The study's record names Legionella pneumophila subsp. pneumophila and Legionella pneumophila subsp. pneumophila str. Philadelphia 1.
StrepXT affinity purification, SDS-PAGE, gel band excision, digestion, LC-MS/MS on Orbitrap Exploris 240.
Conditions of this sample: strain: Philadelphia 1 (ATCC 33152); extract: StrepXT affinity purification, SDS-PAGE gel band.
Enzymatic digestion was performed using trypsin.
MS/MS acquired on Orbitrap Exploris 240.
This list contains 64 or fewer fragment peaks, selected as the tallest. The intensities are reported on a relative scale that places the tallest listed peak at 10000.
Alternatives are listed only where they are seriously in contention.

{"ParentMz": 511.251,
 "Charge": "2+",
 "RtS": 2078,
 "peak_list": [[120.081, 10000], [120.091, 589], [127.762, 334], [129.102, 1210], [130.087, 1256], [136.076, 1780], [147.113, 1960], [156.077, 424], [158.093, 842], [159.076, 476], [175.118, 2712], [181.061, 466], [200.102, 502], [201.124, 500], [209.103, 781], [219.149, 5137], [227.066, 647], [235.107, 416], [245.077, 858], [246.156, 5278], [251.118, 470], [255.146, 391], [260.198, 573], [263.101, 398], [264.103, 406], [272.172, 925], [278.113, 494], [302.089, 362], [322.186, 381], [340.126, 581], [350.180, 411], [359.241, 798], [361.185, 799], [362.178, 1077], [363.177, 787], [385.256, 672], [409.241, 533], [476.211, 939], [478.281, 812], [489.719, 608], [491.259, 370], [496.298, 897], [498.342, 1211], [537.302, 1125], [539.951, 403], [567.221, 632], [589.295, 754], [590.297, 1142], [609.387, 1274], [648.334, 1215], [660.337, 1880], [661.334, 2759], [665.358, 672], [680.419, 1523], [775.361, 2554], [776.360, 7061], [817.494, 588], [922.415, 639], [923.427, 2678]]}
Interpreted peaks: 120.081 immonium F, 158.093 y1-NH3, 175.118 y1, 219.149 a2, 235.107 internal-FD-CO, 246.156 y2, 263.101 internal-FD, 361.185 y3, 362.178 b3, 476.211 y4, 589.295 y5, 660.337 y6, 775.361 y7, 776.360 b7, 922.415 y8
Peptide call: VFDALN(deam)DAR (confidence 99%)
Elemental formula: C44H68N12O16 | Intensity explained: 52% | Bonds covered: 8 of 8 | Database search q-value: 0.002 | Organism: Legionella pneumophila